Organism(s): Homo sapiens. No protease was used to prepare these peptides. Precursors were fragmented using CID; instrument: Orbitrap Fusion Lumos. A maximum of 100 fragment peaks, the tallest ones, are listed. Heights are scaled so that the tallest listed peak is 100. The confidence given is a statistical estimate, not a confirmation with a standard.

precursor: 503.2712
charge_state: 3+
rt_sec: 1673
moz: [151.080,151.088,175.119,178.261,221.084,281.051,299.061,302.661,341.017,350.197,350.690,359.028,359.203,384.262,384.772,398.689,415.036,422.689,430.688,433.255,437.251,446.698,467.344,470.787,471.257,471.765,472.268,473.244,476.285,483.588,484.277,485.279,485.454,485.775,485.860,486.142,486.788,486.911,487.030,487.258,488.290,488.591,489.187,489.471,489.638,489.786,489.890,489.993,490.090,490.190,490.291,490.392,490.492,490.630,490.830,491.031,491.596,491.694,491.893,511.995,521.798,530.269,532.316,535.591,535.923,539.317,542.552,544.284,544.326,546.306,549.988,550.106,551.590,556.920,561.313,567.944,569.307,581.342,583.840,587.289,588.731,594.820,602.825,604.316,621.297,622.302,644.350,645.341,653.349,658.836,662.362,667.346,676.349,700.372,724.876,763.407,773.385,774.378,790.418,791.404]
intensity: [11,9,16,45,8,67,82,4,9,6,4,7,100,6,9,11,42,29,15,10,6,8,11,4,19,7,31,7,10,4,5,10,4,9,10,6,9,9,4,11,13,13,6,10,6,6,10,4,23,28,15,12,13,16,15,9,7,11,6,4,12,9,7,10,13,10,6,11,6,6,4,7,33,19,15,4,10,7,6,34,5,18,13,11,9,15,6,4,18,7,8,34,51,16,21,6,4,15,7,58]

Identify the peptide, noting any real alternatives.
* RYIQTELGSRER	confident

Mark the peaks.
y(1): 175.119
y(5)(2+): 302.661
y(6)-H2O(2+): 350.197
y(6)-NH3(2+): 350.690
y(6)(2+): 359.203
b(3): 433.255
y(4)-NH3: 530.269
b(4)-NH3: 544.284
b(4): 561.313
y(5)-NH3: 587.289
y(10)(2+): 594.820
b(10)(2+): 602.825
y(5): 604.316
b(5)-H2O: 644.350
b(5)-NH3: 645.341
b(11)-NH3(2+): 658.836
b(5): 662.362
b(11)(2+): 667.346
y(11)(2+): 676.349
y(6)-NH3: 700.372
a(6): 763.407
b(6)-NH3: 774.378
b(6): 791.404

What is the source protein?
Chondroitin sulfate glucuronyltransferase (CHPF2, Q9P2E5), residues 90 to 101.